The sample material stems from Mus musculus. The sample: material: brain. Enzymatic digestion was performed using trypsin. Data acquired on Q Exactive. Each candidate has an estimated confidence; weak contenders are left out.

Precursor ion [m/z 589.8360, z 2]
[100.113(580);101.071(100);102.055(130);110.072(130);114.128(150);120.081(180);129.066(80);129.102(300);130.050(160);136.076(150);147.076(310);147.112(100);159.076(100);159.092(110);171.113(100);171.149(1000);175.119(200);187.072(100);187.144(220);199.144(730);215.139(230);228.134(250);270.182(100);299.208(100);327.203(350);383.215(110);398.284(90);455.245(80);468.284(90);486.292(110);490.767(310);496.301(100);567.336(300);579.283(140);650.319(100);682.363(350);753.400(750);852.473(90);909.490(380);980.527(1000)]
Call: VVAGVAN[Deamidated]ALAHR
Conf.: 99%
Calculated mass: 1177.6568 Da
Precursor mass error: +0.6 ppm
Explained intensity: 68%
Bond coverage: 9 of 11
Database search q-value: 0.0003
Protein match: Hemoglobin subunit beta (HBB, P02070)
Location: 132-143
Observed mass: 1177.657 Da
Explained peaks: 101.071 (internal AG-CO), 110.072 (imm H), 129.066 (internal AG), 159.076 (internal AN[Deamidated]-CO), 171.113 (internal VA), 171.149 (a2), 175.119 (y1), 187.072 (internal AN[Deamidated]), 199.144 (b2), 228.134 (internal VAG), 270.182 (b3), 299.208 (a4), 327.203 (b4), 383.215 (y3), 455.245 (y9^2), 490.767 (y10^2), 496.301 (y4), 567.336 (y5), 682.363 (y6), 753.400 (y7), 852.473 (y8), 909.490 (y9), 980.527 (y10)